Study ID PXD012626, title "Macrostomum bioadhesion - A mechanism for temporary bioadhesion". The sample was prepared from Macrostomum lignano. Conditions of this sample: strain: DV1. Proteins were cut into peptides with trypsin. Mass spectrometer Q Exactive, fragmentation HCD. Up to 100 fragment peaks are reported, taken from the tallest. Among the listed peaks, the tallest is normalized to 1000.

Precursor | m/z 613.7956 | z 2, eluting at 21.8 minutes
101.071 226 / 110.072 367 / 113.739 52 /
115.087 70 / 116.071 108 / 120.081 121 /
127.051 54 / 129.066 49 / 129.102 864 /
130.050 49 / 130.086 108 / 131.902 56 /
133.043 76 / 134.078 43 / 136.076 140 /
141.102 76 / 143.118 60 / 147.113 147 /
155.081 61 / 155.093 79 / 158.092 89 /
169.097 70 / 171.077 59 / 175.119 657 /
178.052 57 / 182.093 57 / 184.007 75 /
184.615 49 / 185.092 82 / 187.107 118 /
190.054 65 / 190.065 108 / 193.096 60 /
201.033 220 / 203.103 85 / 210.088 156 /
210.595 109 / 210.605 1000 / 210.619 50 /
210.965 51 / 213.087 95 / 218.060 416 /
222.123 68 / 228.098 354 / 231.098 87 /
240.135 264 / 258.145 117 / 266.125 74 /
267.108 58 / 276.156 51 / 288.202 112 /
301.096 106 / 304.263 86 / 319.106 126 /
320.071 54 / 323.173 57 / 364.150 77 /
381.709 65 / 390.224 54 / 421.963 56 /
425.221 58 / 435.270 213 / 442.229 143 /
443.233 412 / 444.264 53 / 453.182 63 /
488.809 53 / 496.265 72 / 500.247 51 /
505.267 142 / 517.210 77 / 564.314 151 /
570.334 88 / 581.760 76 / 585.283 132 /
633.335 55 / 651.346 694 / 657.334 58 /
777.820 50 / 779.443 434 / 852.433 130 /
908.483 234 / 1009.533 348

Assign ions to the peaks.
120.081 is imm(F); 133.043 is imm(C(cam)); 158.092 is y1-NH3; 175.119 is y1; 190.065 is a2; 218.060 is b2; 288.202 is y2; 301.096 is b3-H2O; 319.106 is b3; 364.150 is int(SEF); 381.709 is y6-NH3^2+; 390.224 is y6^2+; 435.270 is y3; 496.265 is y8-H2O^2+; 505.267 is y8^2+; 564.314 is y4; 585.283 is y9^2+; 633.335 is y5-H2O; 651.346 is y5; 779.443 is y6; 908.483 is y7; 1009.533 is y8

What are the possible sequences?
1) GC[Carbamidomethyl]TEKSEFIR (confident)

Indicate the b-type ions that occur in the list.
b2 and b3.

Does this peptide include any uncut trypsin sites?
Missed cleavages: 1; C-terminal to K5.